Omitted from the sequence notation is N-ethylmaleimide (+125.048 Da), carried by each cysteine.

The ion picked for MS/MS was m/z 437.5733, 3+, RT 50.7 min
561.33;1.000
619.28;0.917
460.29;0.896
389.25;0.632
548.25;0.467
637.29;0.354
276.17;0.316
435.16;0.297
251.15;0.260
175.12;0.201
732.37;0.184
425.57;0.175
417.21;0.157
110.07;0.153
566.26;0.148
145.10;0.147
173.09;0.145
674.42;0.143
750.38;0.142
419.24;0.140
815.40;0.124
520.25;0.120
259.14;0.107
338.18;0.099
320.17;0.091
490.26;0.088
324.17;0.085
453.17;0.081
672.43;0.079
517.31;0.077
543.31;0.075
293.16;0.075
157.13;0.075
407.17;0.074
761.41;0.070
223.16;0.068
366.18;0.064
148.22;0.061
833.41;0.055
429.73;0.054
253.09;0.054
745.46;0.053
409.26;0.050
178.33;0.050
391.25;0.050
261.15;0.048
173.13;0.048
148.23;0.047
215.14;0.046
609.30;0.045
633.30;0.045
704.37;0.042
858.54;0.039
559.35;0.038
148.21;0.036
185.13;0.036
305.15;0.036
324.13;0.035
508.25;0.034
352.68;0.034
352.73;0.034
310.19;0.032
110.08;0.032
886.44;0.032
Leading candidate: EADHLAITALTR [99%]
Modified residues: none
Elemental formula: C56H95N17O19
Error: -0.7 ppm
Intensity explained: 76%
Cleavages seen: 8 of 11
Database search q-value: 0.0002
Measured neutral mass: 1309.698 Da
Fragment annotation:
561.33;1.000 [y5]
619.28;0.917 [b6-H2O]
460.29;0.896 [y4]
389.25;0.632 [y3]
548.25;0.467 [b5-H2O]
637.29;0.354 [b6]
276.17;0.316 [y2]
435.16;0.297 [b4-H2O]
251.15;0.260 [int. HL]
175.12;0.201 [y1]
732.37;0.184 [b7-H2O]
425.57;0.175 [unknown]
417.21;0.157 [b8-H2O^2]
110.07;0.153 [imm. H]
566.26;0.148 [b5]
145.10;0.147 [unknown]
173.09;0.145 [a2]
674.42;0.143 [y6]
750.38;0.142 [b7]
419.24;0.140 [unknown]
815.40;0.124 [unknown]
520.25;0.120 [unknown]
259.14;0.107 [y2-NH3]
338.18;0.099 [unknown]
320.17;0.091 [unknown]
490.26;0.088 [unknown]
324.17;0.085 [unknown]
453.17;0.081 [b4]
672.43;0.079 [unknown]
517.31;0.077 [unknown]
543.31;0.075 [unknown]
293.16;0.075 [unknown]
157.13;0.075 [int. LA-CO]
407.17;0.074 [unknown]
761.41;0.070 [unknown]
223.16;0.068 [int. HL-CO]
366.18;0.064 [int. DHL]
148.22;0.061 [unknown]
833.41;0.055 [b8-H2O]
429.73;0.054 [unknown]
253.09;0.054 [int. DH]
745.46;0.053 [y7]
409.26;0.050 [unknown]
178.33;0.050 [unknown]
391.25;0.050 [unknown]
261.15;0.048 [unknown]
173.13;0.048 [unknown]
148.23;0.047 [unknown]
215.14;0.046 [int. IT]
609.30;0.045 [a6]
633.30;0.045 [unknown]
704.37;0.042 [unknown]
858.54;0.039 [y8]
559.35;0.038 [unknown]
148.21;0.036 [unknown]
185.13;0.036 [int. LA]
305.15;0.036 [unknown]
324.13;0.035 [int. ADH]
508.25;0.034 [unknown]
352.68;0.034 [unknown]
352.73;0.034 [unknown]
310.19;0.032 [unknown]
110.08;0.032 [unknown]
886.44;0.032 [unknown]

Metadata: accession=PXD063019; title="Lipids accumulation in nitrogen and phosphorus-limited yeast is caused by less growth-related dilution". Species listed for the study: Yarrowia lipolytica and Rhodotorula toruloides. Sample conditions: strain: IFO0880; material: cells; method: label-free data-dependent acquisition, Orbitrap Fusion Lumos. Enzyme used for proteolysis: trypsin. Precursors were fragmented using HCD.